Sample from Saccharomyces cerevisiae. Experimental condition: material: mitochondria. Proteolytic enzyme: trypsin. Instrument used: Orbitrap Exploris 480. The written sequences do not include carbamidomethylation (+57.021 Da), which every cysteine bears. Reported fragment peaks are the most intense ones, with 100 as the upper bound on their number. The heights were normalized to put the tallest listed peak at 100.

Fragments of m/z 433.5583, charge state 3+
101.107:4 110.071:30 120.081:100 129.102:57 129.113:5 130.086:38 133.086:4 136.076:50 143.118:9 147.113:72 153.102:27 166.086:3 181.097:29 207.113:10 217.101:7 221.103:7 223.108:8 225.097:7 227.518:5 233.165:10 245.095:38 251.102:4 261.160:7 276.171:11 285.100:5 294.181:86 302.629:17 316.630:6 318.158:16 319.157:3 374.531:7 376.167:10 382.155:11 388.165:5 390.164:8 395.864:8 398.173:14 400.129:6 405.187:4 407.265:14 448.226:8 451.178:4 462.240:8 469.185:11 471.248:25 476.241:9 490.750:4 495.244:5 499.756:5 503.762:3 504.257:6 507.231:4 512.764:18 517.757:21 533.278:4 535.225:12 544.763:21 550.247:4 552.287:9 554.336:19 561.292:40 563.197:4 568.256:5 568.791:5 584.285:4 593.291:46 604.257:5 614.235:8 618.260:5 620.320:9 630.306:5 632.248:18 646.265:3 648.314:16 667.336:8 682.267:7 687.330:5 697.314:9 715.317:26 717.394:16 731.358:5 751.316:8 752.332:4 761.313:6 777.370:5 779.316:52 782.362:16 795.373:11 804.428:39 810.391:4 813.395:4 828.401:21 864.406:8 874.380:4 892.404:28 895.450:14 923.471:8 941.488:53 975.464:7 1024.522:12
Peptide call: IPM[Oxidation]HSYFIFK (confidence 0.99)
Modifications: oxidation on M3; Chemical formula: C64H91N13O14S; Calculated monoisotopic mass: 1297.6529 Da; Backbone bonds with an ion: 9 of 9; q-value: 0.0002; Measured neutral mass: 1297.653 Da
Ions assigned: 101.11 [Imm-K] | 110.07 [Imm-H] | 120.08 [Imm-F] | 129.10 [y1-H2O] | 130.09 [y1-NH3] | 136.08 [Imm-Y] | 147.11 [y1] | 217.10 [int(PM[Oxidation]-CO)] | 223.11 [int(SY-CO)] | 225.10 [int(HS)] | 233.17 [int(FI-CO)] | 245.10 [int(PM[Oxidation])] | 251.10 [int(SY)] | 261.16 [int(FI)] | 276.17 [y2-H2O] | 285.10 [int(M[Oxidation]H)] | 294.18 [y2] | 382.16 [int(PM[Oxidation]H)] | 395.86 [y9 3+] | 398.17 [int(SYF)] | 407.27 [y3] | 462.24 [y7-H2O 2+] | 469.19 [int(PM[Oxidation]HS)] | 471.25 [y7 2+] | 495.24 [b4] | 512.76 [y8-CH4SO 2+] | 544.76 [y8 2+] | 554.34 [y4] | 561.29 [y9-CH4SO 2+] | 584.29 [y9-H2O 2+] | 593.29 [y9 2+] | 632.25 [int(PM[Oxidation]HSY)] | 717.39 [y5] | 779.32 [int(PM[Oxidation]HSYF)] | 804.43 [y6] | 828.40 [b7-CH4SO] | 864.41 [a7] | 892.40 [b7] | 923.47 [y7-H2O] | 941.49 [y7] | 1024.52 [y8-CH4SO]